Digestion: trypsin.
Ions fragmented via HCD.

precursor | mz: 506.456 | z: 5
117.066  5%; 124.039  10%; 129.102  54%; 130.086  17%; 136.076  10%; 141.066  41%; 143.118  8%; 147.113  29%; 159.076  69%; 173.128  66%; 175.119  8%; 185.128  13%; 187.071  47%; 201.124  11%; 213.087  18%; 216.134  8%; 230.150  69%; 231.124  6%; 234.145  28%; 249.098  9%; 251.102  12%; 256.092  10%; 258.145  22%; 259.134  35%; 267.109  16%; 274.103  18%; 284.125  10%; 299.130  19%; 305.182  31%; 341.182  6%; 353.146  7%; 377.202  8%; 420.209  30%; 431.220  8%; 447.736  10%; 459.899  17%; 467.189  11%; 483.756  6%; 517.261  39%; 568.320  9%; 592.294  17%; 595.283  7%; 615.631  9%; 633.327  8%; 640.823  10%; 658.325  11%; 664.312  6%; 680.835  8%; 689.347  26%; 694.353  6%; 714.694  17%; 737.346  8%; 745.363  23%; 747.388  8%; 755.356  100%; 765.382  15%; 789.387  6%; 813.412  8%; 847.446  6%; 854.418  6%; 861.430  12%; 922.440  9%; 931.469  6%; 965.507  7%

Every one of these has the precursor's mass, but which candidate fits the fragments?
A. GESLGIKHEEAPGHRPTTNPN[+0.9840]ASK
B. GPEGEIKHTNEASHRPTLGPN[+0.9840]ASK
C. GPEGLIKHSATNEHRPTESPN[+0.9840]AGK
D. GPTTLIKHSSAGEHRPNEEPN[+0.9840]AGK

A; GESLGIKHEEAPGHRPTTNPN[+0.9840]ASK. Matched ions (b and y): 15 for A, 8 for B, 2 for C and 1 for D.

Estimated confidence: confident
Marked peaks: 147.113: y(1); 234.145: y(2); 305.182: y(3); 420.209: y(4); 517.261: y(5); 259.134: y(5)++; 640.823: y(12)++; 689.347: y(13)++; 459.899: y(13)+++; 789.387: y(15)++; 922.440: y(17)++; 714.694: y(20)+++; 187.071: b(2); 274.103: b(3); 633.327: b(18)+++; 129.102: y(1)-H2O; 130.086: y(1)-NH3; 216.134: y(2)-H2O; 680.835: y(13)-NH3++; 256.092: b(3)-H2O; 159.076: a(2); 258.145: int SLG; 284.125: int PN[+0.9840]A; 467.189: int HEEA